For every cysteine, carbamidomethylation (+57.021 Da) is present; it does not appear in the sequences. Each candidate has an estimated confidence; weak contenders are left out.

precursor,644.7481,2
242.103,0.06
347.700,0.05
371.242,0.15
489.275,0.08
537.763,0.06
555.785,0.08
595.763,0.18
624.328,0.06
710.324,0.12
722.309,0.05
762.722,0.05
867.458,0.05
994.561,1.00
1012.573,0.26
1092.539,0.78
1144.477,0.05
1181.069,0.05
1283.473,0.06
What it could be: {"RS[Phospho]FS[Phospho]IS[Phospho]PVR": "speculative, 35%", "something else": "fair, 65%"}
Precursor neutral mass: 1287.482 Da
Marked peaks:
595.763,p-H3PO4²⁺
371.242,y3

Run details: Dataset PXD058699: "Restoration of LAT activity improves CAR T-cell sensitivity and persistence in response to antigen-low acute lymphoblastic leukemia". The material is from Homo sapiens. Cleavage enzyme: trypsin. Tandem mass spectra were obtained on Q Exactive HF-X. These are deconvoluted peaks, so an ion of higher charge, the precursor included, can appear at its 1+ m/z.